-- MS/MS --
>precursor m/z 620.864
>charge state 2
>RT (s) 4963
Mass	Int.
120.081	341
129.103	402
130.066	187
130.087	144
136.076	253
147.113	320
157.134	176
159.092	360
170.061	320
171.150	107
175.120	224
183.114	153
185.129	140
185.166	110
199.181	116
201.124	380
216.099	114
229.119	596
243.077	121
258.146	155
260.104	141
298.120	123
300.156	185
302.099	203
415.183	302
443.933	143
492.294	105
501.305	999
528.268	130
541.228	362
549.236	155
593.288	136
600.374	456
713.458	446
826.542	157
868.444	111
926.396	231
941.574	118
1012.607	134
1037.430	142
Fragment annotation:
y(1)+ 147.113
y(5)+ 501.305
y(6)+ 600.374
y(7)+ 713.458
y(8)+ 826.542
y(9)+ 941.574
y(10)+ 1012.607
b(2)+ 229.119
b(3)+ 300.156
b(4)+ 415.183
b(5)+ 528.268
y(1)-H2O+ 129.103
y(1)-NH3+ 130.087
a(2)+ 201.124
int(ASV) 258.146
int(DAD) 302.099
Matches:
  LDADLLVPASVK 0.99
Modifications: none
Monoisotopic mass: 1239.7075 Da
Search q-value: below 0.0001
Species: Homo sapiens
Measured neutral mass: 1239.713 Da

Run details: Species: Homo sapiens. Recorded for this sample: strain: A375 melanoma cell line; material: cells; extract: streptavidin enrichment of biotinylated proteins. Enzyme used for proteolysis: trypsin. These are HCD spectra acquired on Q Exactive.